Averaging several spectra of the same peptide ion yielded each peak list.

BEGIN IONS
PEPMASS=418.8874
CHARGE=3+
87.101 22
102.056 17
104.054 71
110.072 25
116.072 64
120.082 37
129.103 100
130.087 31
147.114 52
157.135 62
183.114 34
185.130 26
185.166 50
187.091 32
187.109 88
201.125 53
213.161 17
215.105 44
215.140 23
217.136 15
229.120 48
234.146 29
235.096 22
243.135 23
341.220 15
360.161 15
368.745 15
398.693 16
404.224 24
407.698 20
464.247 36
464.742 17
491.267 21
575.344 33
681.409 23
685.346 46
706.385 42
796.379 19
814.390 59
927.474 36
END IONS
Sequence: LDVLEGHSAWK
Assignment confidence: secure, 99%
PTMs: none; Molecular formula: C57H87N15O17; Calculated monoisotopic mass: 1253.6404 Da
Fragment ions: y1 (147.114) | y4 (491.267) | y6 (685.346) | y7 (814.390) | y7 2+ (407.698) | y8 (927.474) | b2 (229.120) | y1-H2O (129.103) | y1-NH3 (130.087) | y7-H2O (796.379) | y7-H2O 2+ (398.693) | a2 (201.125) | imm. E (102.056) | imm. H (110.072)

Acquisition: Species: Escherichia coli. Fragmentation method: HCD.